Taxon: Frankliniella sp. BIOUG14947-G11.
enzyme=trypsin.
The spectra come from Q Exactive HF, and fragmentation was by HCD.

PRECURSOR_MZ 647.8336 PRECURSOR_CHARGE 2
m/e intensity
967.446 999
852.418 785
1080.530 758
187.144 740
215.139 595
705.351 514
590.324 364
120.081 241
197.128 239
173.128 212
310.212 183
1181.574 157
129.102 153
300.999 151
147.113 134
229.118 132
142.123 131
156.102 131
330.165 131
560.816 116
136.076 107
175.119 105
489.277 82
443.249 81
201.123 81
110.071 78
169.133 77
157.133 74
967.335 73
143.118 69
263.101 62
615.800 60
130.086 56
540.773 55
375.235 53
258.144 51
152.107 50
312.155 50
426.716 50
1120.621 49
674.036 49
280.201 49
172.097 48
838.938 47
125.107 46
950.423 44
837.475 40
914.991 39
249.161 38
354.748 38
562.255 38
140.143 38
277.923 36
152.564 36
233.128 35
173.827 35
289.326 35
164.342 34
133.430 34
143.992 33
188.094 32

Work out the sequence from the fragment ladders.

The uncharged mass of the precursor at m/z 647.8336 (2+) is 1293.653 Da.

Take water plus a proton (19.018) as the start and read the y series from the C-terminus:
y1 175.119: +156.101 = R
y? 375.235: +200.116 = a gap consistent with L/I + S, or T + V
y? 489.277: +114.042 = N
y? 852.418: +363.141 = an unresolved gap
y? 967.446: +115.028 = D
y? 1080.530: +113.084 = L/I
y? 1181.574: +101.044 = T
MH+ exceeds the last y ion by 113.09, corresponding to L/I

With a proton (1.007) as the starting point, the b ladder from the N-terminus reads:
b2 215.139: +214.132 = a gap consistent with L/I + T
b4 443.249: +228.110 = a gap consistent with D + L/I, or E + V, or M + P

What the steps support is LTLD{363.141}N{200.116}R; they leave the rest open. L is written for L/I.

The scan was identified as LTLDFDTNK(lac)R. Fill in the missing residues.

363.141 Da is FDT, whose residues add up to 363.143.
200.116 Da is K(lac), whose residues add up to 200.116.
Total: 1293.656 Da calculated, 1293.653 Da from the precursor.

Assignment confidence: 90%
Identified fragments: 120.081 [imm(F)], 175.119 [y1], 187.144 [a2], 197.128 [b2-H2O], 201.123 [internal LD-CO], 215.139 [b2], 229.118 [internal LD], 263.101 [internal DF], 310.212 [b3-H2O], 312.155 [internal TLD-H2O], 330.165 [internal TLD], 375.235 [y2], 426.716 [y6(2+)], 443.249 [b4], 489.277 [y3], 540.773 [y8(2+)], 852.418 [y6], 950.423 [y7-NH3], 967.446 [y7], 1080.530 [y8], 1181.574 [y9]